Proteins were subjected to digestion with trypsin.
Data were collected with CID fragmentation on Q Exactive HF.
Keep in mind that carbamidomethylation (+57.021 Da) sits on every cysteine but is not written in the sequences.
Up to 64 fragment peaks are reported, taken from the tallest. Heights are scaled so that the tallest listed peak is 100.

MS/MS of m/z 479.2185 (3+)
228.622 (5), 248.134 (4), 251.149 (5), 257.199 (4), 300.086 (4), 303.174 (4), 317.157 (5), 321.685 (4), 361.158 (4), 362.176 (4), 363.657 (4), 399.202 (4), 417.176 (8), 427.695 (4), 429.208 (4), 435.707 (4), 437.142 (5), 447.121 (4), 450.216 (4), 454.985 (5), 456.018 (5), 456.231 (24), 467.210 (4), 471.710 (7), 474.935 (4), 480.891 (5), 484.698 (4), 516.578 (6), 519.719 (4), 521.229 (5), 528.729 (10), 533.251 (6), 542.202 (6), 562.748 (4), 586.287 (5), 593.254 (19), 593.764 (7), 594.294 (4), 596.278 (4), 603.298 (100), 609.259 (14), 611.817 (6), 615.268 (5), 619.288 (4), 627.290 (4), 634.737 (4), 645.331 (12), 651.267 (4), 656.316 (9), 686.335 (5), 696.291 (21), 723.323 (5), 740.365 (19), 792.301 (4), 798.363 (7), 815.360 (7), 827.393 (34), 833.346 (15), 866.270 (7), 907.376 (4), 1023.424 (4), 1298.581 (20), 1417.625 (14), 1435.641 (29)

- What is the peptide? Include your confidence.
  HLENN[Deamidated]SHFGSHR (0.98)

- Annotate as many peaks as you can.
  228.622 = y4^2+, 251.149 = b2, 362.176 = b3-18, 417.176 = b7^2+, 456.231 = y4, 471.710 = y8^2+, 519.719 = y9-18^2+, 528.729 = y9^2+, 562.748 = b10^2+, 593.254 = y10^2+, 603.298 = y5, 609.259 = b5, 696.291 = b6, 723.323 = y6-17, 740.365 = y6, 827.393 = y7, 833.346 = b7, 1298.581 = y11, 1435.641 = parent

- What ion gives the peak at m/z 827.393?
  The ion at m/z 827.393 is y7, corresponding to the last 7 residues (SHFGSHR), charge 1+.

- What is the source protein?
  ATP-dependent RNA helicase A (Dhx9, O70133), residues 671 to 682.

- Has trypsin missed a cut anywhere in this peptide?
  Zero.

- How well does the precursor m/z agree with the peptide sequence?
  The deviation from the calculated m/z of 479.2202 is -3.6 ppm.